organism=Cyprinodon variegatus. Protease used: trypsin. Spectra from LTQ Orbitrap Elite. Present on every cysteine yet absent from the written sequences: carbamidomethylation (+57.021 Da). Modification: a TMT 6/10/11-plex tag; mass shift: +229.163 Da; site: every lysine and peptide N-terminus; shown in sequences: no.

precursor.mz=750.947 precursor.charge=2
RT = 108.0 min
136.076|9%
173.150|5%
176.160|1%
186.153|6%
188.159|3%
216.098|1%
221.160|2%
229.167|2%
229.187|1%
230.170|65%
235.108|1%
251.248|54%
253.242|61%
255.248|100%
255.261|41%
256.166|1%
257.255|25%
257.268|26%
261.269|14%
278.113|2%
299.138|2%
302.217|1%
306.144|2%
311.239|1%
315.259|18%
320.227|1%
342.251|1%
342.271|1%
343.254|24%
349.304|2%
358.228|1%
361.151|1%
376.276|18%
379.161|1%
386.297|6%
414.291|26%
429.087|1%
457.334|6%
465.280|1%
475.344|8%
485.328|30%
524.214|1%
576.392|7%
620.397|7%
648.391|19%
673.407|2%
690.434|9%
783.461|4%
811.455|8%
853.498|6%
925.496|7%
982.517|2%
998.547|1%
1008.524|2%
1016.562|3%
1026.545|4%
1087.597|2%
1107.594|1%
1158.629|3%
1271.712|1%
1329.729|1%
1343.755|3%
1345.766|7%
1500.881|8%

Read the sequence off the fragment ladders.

The precursor appears at m/z 750.947 with charge 2+; its neutral mass is 1499.879 Da.

y ions in order from the C-terminus, measured from water plus a proton (19.018):
y1 376.276: +357.258 = K(+229.16)
y2 475.344: +99.068 = V
y3 576.392: +101.048 = T
y4 690.434: +114.042 = N
y5 853.498: +163.064 = Y
y6 1016.562: +163.064 = Y
y7 1087.597: +71.035 = A
y8 1158.629: +71.032 = A
What remains between the final y ion and the whole peptide (MH+)? 342.26 = L/I with the terminal +229.16

b series from the N-terminal end, starting value H+ (1.007):
b1 343.254: +342.247 = L/I with the terminal +229.16
b2 414.291: +71.037 = A
b3 485.328: +71.037 = A
b4 648.391: +163.063 = Y
b5 811.455: +163.064 = Y
b6 925.496: +114.041 = N
b7 1026.545: +101.049 = T
End of the b ladder to MH+ - H2O: 456.33 = a gap that fits K(+229.16) + V (order open)

It matches LAAYYNTVK, which is 1499.875 Da by calculation. The masses do not tell L from I, so that choice is not read from the ladders.

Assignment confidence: 0.99
Identified fragments:
ion	m/z
immonium Y	136.076
cleaved tag	230.170
internal AAY	306.144
a1	315.259
b1	343.254
internal YNT-H2O	361.151
y1	376.276
internal YNT	379.161
a2	386.297
b2	414.291
a3	457.334
y2	475.344
b3	485.328
y3	576.392
a4	620.397
b4	648.391
y4-NH3	673.407
y4	690.434
a5	783.461
b5	811.455
y5	853.498
b6	925.496
y6-H2O	998.547
y6	1016.562
b7	1026.545
y7	1087.597
b8-H2O	1107.594
y8	1158.629
precursor	1500.881